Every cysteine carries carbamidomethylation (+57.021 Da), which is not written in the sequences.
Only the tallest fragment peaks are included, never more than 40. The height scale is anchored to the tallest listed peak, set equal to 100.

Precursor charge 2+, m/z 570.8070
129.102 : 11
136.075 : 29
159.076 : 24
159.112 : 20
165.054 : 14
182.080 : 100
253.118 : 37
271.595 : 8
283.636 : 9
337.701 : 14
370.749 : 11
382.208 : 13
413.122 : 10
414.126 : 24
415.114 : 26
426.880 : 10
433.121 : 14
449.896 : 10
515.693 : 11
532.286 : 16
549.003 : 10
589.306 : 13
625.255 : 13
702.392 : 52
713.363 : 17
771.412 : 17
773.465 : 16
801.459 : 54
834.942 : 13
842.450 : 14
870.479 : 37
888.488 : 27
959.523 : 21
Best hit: IRFDGLVSAY, very strong
Chemical formula: C53H81N13O15 | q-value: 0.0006 | Observed mass: 1139.599 Da | Stretches of unproven order: I1-D4
Marked peaks:
y1	182.08
y2	253.12
b4	532.29
b5	589.31
b6	702.39
b7	801.46
b8	888.49
b9	959.52
b8-H2O	870.48
a7	773.47
internal-SA	159.08
immonium Y	136.08

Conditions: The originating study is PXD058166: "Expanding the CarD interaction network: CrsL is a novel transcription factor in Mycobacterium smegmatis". Sample source (organism): Mycolicibacterium smegmatis. Sample conditions: material: cells; genotype: wild type (untagged); time: stationary phase (24 h); medium: Middlebrook 7H9 with 0.2% glycerol and 0.05% Tween 80; extract: anti-FLAG immunoprecipitation eluate. Protein digestion was performed with trypsin. Spectra from Orbitrap Fusion Lumos, fragmentation method HCD.